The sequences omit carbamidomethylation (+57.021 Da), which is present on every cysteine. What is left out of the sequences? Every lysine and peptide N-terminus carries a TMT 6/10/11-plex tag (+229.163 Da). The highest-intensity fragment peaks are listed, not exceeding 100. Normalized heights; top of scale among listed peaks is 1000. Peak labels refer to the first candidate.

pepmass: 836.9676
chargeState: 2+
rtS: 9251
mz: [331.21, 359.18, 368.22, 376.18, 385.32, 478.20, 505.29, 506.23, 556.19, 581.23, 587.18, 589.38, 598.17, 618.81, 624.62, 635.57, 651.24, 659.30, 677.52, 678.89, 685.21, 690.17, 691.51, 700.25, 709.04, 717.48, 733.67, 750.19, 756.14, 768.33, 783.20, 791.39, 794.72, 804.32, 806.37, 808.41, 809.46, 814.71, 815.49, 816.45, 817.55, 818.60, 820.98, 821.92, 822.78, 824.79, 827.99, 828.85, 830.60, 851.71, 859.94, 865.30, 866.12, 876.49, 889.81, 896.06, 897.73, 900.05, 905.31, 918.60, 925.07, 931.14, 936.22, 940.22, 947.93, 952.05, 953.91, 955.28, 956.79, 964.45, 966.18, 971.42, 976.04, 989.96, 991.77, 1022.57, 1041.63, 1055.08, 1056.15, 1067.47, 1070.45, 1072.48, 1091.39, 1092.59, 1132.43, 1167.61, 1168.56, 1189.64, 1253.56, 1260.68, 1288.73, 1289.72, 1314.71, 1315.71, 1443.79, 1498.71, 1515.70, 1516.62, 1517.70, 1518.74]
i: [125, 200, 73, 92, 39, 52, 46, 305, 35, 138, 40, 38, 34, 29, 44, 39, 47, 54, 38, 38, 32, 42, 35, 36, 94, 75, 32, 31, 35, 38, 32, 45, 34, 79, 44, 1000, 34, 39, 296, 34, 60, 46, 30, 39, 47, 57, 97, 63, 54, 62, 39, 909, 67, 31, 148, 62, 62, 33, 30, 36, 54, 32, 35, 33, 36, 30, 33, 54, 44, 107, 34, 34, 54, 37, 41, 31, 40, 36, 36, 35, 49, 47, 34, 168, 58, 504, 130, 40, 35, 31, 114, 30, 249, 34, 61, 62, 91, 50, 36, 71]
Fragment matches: 385.32: y3, 581.23: y5, 808.41: y7, 1070.45: y9, 1167.61: y10, 1314.71: y11, 359.18: b1, 506.23: b2, 865.30: b5, 964.45: b6, 1092.59: b7, 1189.64: b8, 1288.73: b9, 1498.71: b11, 368.22: y3-NH3, 791.39: y7-NH3, 331.21: a1, 478.20: a2, 827.99: prec-H2O²⁺, 809.46: y7 13C, 866.12: b5 13C, 1168.56: y10 13C, 1289.72: b9 13C, 1315.71: y11 13C
Putative peptide: EFPFDVQPVPLR [near certain, 99%]
Chemical formula: C77[13C]4H122N17[15N]O20
Backbone bonds with an ion: 9 of 11
Protein's organism: Homo sapiens
Neutral mass: 1671.921 Da
Order not fixed by the main ion series: F4-D5, P10-L11

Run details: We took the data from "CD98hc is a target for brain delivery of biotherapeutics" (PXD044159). Sampled organism(s): Homo sapiens. The digest was prepared with trypsin. MS2 spectra: CID, acquired on Orbitrap Fusion. Fragments were measured at unit resolution, so match them within 0.5 m/z.